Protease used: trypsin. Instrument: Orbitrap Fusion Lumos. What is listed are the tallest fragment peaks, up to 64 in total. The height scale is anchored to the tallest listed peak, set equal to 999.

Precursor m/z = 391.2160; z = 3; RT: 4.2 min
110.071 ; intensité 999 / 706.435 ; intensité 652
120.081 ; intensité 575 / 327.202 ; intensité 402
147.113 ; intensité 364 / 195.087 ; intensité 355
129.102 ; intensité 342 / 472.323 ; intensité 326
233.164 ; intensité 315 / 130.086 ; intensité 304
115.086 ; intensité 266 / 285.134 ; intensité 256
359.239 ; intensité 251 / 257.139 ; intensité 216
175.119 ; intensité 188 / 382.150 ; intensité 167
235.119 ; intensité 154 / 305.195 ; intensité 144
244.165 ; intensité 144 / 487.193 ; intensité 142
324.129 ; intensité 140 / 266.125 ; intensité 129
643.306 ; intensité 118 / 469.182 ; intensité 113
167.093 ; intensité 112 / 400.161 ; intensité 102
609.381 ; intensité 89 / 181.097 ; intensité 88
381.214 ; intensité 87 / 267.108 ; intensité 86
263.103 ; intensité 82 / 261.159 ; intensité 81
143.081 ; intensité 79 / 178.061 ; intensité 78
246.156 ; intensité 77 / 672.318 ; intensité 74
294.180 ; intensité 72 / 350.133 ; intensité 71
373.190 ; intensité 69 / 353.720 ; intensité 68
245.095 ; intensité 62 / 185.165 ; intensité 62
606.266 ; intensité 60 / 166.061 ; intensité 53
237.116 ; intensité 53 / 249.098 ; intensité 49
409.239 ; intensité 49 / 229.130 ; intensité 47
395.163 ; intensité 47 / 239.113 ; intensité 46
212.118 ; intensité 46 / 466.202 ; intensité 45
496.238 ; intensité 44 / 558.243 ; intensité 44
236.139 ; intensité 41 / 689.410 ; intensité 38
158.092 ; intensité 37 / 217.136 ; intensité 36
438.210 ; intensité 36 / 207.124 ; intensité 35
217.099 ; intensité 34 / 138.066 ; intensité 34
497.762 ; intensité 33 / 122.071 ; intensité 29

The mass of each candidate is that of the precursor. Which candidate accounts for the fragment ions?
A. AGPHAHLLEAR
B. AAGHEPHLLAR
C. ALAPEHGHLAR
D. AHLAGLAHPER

(B)
Matched b and y ions stand at 2 for A, 10 for B, 3 for C and 1 for D.

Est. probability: 99%
What each peak is: 110.071 (immonium H); 115.086 (a2); 143.081 (b2); 158.092 (y1-NH3); 175.119 (y1); 229.130 (y2-NH3); 246.156 (y2); 266.125 (internal AGH); 305.195 (y5++); 324.129 (internal GHE); 353.720 (y6++); 359.239 (y3); 395.163 (internal AGHE); 409.239 (y7-H2O++); 438.210 (a5); 466.202 (b5); 472.323 (y4); 609.381 (y5); 689.410 (y6-NH3); 706.435 (y6)